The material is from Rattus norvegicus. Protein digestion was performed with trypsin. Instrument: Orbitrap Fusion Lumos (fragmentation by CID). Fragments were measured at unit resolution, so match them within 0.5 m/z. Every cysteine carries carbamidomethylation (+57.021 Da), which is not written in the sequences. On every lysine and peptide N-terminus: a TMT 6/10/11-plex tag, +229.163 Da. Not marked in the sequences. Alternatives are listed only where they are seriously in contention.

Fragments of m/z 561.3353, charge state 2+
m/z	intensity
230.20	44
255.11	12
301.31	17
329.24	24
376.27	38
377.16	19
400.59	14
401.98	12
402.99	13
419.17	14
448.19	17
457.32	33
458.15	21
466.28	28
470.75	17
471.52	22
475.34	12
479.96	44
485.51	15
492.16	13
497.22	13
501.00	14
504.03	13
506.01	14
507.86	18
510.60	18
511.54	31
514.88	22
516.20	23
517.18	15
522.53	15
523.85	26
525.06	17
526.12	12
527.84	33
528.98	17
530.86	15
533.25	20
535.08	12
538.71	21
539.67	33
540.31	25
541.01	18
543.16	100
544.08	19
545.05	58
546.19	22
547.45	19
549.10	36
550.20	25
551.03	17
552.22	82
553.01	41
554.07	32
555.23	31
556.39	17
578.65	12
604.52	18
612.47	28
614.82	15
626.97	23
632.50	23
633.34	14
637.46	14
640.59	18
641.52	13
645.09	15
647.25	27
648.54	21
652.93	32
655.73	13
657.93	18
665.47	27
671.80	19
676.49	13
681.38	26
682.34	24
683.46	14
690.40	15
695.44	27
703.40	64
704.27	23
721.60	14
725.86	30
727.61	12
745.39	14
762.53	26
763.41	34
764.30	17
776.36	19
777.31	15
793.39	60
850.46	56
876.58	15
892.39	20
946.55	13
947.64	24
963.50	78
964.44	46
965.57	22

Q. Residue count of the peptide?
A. It has 7 residues.

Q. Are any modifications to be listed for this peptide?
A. No, nothing to report.

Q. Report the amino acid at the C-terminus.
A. It is arginine (R).

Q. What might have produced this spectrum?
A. VQVFFPR
ID confidence: probable, 95%

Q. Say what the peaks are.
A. 419.17 (y3 +FPR), 793.39 (y6 +QVF), 329.24 (b1 +V), 457.32 (b2 +Q), 703.40 (b4 +VF), 850.46 (b5 +F), 255.11 (y2-NH3), 776.36 (y6-NH3), 301.31 (a1), 552.22 (precursor-H2O(2+)), 704.27 (b4 M+1)

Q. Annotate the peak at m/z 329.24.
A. The peak at m/z 329.24 comes from b1, that is, the first residue (V), charge 1+.

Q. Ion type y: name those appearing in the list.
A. y3 and y6.

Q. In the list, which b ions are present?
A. b1, b2, b4 and b5.